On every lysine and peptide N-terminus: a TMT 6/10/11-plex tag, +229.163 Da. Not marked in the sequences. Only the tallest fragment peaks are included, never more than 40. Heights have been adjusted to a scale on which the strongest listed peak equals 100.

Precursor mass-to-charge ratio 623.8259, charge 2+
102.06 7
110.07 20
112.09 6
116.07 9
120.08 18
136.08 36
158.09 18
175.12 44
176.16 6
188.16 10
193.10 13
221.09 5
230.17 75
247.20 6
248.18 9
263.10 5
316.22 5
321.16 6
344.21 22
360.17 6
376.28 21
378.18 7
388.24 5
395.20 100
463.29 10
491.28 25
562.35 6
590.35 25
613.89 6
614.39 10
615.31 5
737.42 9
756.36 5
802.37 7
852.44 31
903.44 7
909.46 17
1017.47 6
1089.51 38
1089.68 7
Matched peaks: imm. R-NH3 = 112.09 | imm. F = 120.08 | imm. Y = 136.08 | y1-NH3 = 158.09 | y1 = 175.12 | int. GY-CO = 193.10 | int. GY = 221.09 | whole tag = 230.17 | int. FD = 263.10 | a1 = 316.22 | y2-NH3 = 321.16 | b1 = 344.21 | y3-NH3 = 378.18 | y3 = 395.20 | a2 = 463.29 | b2 = 491.28 | a3 = 562.35 | b3 = 590.35 | precursor-NH3^2 = 615.31 | b4 = 737.42 | y6 = 756.36 | b5 = 852.44 | y7 = 903.44 | b6 = 909.46
First choice: NFVFDGYR (firm)
Formula: C56[13C]4H84N13[15N]O15
Calculated mass: 1245.6345 Da
Precursor mass error: +2.2 ppm
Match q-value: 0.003
Organism: Plasmodium falciparum
Peptide ends: one end was not made by the enzyme
Order not shown by the fragments: none

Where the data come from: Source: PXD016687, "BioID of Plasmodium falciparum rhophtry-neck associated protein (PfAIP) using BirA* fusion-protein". Sample: Plasmodium falciparum. The study characterises the rhoptry protein ARO and its interacting protein AIP in Plasmodium falciparum and their role in red blood cell invasion. Proximity biotinylation (DiQ-BioID) was used: parasites expressing PfAIP-2xFKBP-GFP and a mCherry-FRB-BirA* ligase were split into rapalog-treated and untreated cultures, biotinylated proteins were enriched and compared by TMT labelling. Sample conditions: material: schizont-infected erythrocytes; genotype: PfAIP-2xFKBP-GFP with mCherry-FRB-BirA* ligase; extract: streptavidin enrichment of biotinylated proteins; method: TMT labelling, nanoLC-MS/MS Q Exactive Plus, positive DDA; mixed samples: rapalog-treated and untreated. Peptides were produced with trypsin as the protease.